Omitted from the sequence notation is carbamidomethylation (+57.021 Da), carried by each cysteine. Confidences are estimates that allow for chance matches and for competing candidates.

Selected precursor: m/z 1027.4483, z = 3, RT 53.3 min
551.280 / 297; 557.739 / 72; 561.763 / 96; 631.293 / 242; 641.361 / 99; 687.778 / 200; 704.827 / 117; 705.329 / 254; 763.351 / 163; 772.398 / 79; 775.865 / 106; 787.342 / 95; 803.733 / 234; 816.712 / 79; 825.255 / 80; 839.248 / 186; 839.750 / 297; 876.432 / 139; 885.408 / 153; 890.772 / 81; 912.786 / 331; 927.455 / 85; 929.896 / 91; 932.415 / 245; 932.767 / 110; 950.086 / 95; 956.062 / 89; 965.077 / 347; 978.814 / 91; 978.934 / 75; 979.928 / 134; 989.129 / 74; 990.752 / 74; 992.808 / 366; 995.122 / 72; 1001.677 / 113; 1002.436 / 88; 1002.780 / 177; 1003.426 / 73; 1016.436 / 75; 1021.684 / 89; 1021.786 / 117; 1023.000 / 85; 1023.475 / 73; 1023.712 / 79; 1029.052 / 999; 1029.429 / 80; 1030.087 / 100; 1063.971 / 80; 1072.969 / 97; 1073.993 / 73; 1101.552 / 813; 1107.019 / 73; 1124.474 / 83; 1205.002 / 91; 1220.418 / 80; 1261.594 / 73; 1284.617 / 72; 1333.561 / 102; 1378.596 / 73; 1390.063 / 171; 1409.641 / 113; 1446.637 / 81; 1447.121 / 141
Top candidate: RAM[Oxidation]DNHSDSEEELAAFCPQLDDSTVAR
Match probability: 0.60
Peak assignments:
551.280 / 297 "y10++"; 557.739 / 72 "unknown"; 561.763 / 96 "unknown"; 631.293 / 242 "y11++"; 641.361 / 99 "unknown"; 687.778 / 200 "unknown"; 704.827 / 117 "y12++"; 705.329 / 254 "unknown"; 763.351 / 163 "y7+"; 772.398 / 79 "unknown"; 775.865 / 106 "y14++"; 787.342 / 95 "unknown"; 803.733 / 234 "unknown"; 816.712 / 79 "unknown"; 825.255 / 80 "unknown"; 839.248 / 186 "unknown"; 839.750 / 297 "unknown"; 876.432 / 139 "y8+"; 885.408 / 153 "unknown"; 890.772 / 81 "unknown"; 912.786 / 331 "unknown"; 927.455 / 85 "unknown"; 929.896 / 91 "unknown"; 932.415 / 245 "unknown"; 932.767 / 110 "unknown"; 950.086 / 95 "unknown"; 956.062 / 89 "unknown"; 965.077 / 347 "unknown"; 978.814 / 91 "unknown"; 978.934 / 75 "unknown"; 979.928 / 134 "unknown"; 989.129 / 74 "unknown"; 990.752 / 74 "unknown"; 992.808 / 366 "unknown"; 995.122 / 72 "unknown"; 1001.677 / 113 "unknown"; 1002.436 / 88 "unknown"; 1002.780 / 177 "unknown"; 1003.426 / 73 "unknown"; 1016.436 / 75 "unknown"; 1021.684 / 89 "unknown"; 1021.786 / 117 "precursor-NH3+++"; 1023.000 / 85 "unknown"; 1023.475 / 73 "unknown"; 1023.712 / 79 "unknown"; 1029.052 / 999 "unknown"; 1029.429 / 80 "unknown"; 1030.087 / 100 "unknown"; 1063.971 / 80 "unknown"; 1072.969 / 97 "unknown"; 1073.993 / 73 "unknown"; 1101.552 / 813 "y10+"; 1107.019 / 73 "unknown"; 1124.474 / 83 "unknown"; 1205.002 / 91 "unknown"; 1220.418 / 80 "unknown"; 1261.594 / 73 "y11+"; 1284.617 / 72 "unknown"; 1333.561 / 102 "unknown"; 1378.596 / 73 "unknown"; 1390.063 / 171 "unknown"; 1409.641 / 113 "unknown"; 1446.637 / 81 "unknown"; 1447.121 / 141 "unknown"

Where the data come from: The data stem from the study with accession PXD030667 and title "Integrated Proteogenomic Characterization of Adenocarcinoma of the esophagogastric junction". The sample derives from Homo sapiens. The peptides come from proteins digested with trypsin. Measurements were performed with autoflex as the instrument.